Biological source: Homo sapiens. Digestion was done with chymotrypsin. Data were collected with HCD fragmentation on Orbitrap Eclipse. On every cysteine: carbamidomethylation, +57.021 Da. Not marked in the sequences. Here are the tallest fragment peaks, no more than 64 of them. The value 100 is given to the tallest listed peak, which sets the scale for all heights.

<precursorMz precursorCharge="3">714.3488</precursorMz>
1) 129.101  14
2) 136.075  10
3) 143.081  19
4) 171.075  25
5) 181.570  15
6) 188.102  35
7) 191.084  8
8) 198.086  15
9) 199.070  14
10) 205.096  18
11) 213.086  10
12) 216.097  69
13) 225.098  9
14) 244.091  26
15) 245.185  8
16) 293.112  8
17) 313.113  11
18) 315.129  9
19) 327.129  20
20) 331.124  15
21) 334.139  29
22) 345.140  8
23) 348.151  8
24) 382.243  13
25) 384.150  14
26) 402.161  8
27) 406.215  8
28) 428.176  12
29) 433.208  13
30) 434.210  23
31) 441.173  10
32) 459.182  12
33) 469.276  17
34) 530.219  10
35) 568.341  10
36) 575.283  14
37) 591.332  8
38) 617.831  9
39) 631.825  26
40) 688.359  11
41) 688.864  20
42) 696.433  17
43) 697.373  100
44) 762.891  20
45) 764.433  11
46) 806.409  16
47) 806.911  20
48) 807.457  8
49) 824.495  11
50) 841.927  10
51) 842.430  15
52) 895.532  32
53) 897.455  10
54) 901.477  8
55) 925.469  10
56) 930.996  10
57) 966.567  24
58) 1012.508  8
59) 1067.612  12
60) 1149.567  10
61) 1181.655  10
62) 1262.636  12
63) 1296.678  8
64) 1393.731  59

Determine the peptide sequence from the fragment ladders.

With a charge of 3+, the precursor at m/z 714.3488 amounts to 2140.025 Da as a neutral molecule.

Stepping through the y ions from the C-terminus, beginning from water plus a proton (19.018):
y2 245.185: +226.167 = a gap consistent with L/I + L/I
y3 382.243: +137.058 = H
y4 469.276: +87.033 = S
y5 568.341: +99.065 = V
y6 696.433: +128.092 = K
y7 824.495: +128.062 = Q
y8 895.532: +71.037 = A
y9 966.567: +71.035 = A
y10 1067.612: +101.045 = T
y11 1181.655: +114.043 = N
y12 1296.678: +115.023 = D
y13 1393.731: +97.053 = P
Step from the last y ion to MH+: 747.30 = unidentified residues

Reading from the N-terminal end, the b series starts at a proton (1.007):
b2 216.097: +215.090 = a mass that would fit N + T, or Q + S
b3 331.124: +115.027 = D
b4 459.182: +128.058 = Q
b5 530.219: +71.037 = A

The complement of y 1393.731 lies 218.09 from b 530.219: a mass that would fit A + F, or A + M(+15.99), or M + S

These steps get as far as (215.090 Da)DQA(218.09 Da)PDNTAAQKVSH(226.167 Da), leaving the gaps open.

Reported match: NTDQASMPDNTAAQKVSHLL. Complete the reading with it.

215.090 Da is NT, whose residues add up to 215.091.
218.09 Da is SM, whose residues add up to 218.073.
226.167 Da is LL, whose residues add up to 226.168.
Peptide mass: 2140.022 Da (calculated).

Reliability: confident
Annotated peaks:
  143.081 int AA
  188.102 a2
  198.086 b2-H2O
  199.070 b2-NH3
  213.086 int PD
  216.097 b2
  225.098 int SH
  244.091 int DQ
  245.185 y2
  313.113 b3-H2O
  315.129 int DQA
  327.129 int PDN
  331.124 b3
  345.140 int TDQ
  382.243 y3
  402.161 int DQAS
  428.176 int PDNT
  441.173 b4-H2O
  459.182 b4
  469.276 y4
  530.219 b5
  568.341 y5
  591.332 y11(2+)
  688.359 y13-H2O(2+)
  688.864 y13-NH3(2+)
  696.433 y6
  697.373 y13(2+)
  762.891 y14(2+)
  806.409 y15(2+)
  806.911 y15(2+) isotope
  824.495 y7
  841.927 y16(2+)
  842.430 y16(2+) isotope
  895.532 y8
  966.567 y9
  1067.612 y10
  1181.655 y11
  1296.678 y12
  1393.731 y13